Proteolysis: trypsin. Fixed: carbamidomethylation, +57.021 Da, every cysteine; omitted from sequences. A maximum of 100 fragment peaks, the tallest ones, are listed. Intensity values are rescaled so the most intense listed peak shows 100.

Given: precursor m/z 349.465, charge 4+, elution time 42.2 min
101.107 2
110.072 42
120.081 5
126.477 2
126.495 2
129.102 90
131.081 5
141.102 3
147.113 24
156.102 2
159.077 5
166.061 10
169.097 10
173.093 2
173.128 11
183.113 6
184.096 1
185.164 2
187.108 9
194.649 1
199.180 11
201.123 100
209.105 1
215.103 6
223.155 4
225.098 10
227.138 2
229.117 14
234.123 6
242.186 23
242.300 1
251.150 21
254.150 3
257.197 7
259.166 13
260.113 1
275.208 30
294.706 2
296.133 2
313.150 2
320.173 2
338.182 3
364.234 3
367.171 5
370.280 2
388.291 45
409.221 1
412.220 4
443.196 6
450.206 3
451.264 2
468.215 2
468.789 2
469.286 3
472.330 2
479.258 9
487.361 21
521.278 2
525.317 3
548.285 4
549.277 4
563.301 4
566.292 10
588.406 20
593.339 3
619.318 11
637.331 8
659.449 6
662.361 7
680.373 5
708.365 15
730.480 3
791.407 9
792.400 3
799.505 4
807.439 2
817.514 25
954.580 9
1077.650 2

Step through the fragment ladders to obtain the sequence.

Precursor m/z 349.465, charge 4+, neutral mass 1393.831 Da.

From a start of water plus a proton (19.018), the y ions read from the C-terminal end:
y1 147.113: +128.095 = K
y2 275.208: +128.095 = K
y3 388.291: +113.083 = L/I
y4 487.361: +99.070 = V
y5 588.406: +101.045 = T
y6 659.449: +71.043 = A
y7 730.480: +71.031 = A
y8 817.514: +87.034 = S
y9 954.580: +137.066 = H
Subtracting the last y ion from MH+: 440.26 = a gap, not read here

The b ladder begins at 1.007 (a proton) and is read from the N-terminus:
b2 215.103: +214.096 = a gap that could be D + V
b 807.439: +592.336 = a gap, not read here

The complement of y 954.580 lies 226.16 from b 215.103: possibly L/I + L/I

The steps fix [214.096 Da][226.16 Da]HSAATVLKK, where a mass stands for residues that they leave open. Each L may be isoleucine.

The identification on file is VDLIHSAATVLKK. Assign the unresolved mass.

VD accounts for the 214.096 gap (calc. 214.095).
LI accounts for the 226.16 gap (calc. 226.168).
Total: 1393.829 Da calculated, 1393.831 Da from the precursor.

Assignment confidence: 99%
Explained peaks:
- immonium K, 101.107
- immonium H, 110.072
- y1-H2O+, 129.102
- y1+, 147.113
- a2+, 187.108
- y3++, 194.649
- b2+, 215.103
- y2-H2O+, 257.197
- y2+, 275.208
- y5++, 294.706
- internal HSA, 296.133
- internal IHS-H2O, 320.173
- internal IHS, 338.182
- internal LIH, 364.234
- internal HSAA, 367.171
- y3-H2O+, 370.280
- y3+, 388.291
- internal IHSA, 409.221
- internal LIHS, 451.264
- y9-H2O++, 468.789
- internal DLIH, 479.258
- y4+, 487.361
- y5+, 588.406
- y6+, 659.449
- y7+, 730.480
- y8-H2O+, 799.505
- b8+, 807.439
- y8+, 817.514
- y9+, 954.580